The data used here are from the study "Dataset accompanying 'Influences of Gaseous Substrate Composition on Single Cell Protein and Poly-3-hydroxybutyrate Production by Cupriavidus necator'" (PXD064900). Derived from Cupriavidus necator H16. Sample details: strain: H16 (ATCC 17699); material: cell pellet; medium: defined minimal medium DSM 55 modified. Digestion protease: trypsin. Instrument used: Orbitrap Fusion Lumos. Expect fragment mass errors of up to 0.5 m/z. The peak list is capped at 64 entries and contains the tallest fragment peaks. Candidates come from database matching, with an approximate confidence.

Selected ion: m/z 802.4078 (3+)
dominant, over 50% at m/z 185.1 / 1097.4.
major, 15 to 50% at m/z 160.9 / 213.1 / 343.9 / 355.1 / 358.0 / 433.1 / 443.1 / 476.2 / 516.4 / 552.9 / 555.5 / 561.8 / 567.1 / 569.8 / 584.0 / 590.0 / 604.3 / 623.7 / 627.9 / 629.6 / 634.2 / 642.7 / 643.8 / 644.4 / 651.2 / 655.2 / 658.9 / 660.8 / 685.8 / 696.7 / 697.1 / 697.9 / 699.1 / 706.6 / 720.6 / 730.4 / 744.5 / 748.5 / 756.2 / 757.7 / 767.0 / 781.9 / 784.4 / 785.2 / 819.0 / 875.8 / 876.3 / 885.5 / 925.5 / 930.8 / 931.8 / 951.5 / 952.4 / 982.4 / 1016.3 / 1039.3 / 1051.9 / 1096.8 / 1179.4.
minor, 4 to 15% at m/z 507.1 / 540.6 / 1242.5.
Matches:
1. VLDDLVNGRPFDLPSSINRYD: 0.99
Precursor mass error: -0.3 ppm
Bonds covered: 10 of 20
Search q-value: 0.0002
Precursor neutral mass: 2404.202 Da
Residues the ladder does not order: V1-L2, G8-R9, P10-F11, D12-L13, P14-I17, N18-D21
Ion assignments:
m/z 185.1: a2
m/z 213.1: b2
m/z 443.1: b4
m/z 476.2: y8(2+)
m/z 567.1: y4
m/z 590.0: y10(2+)
m/z 819.0: y14(2+)
m/z 876.3: y15(2+)
m/z 925.5: y16(2+)
m/z 951.5: y8
m/z 982.4: b9
m/z 1039.3: y18(2+)
m/z 1097.4: y19(2+)
m/z 1179.4: y10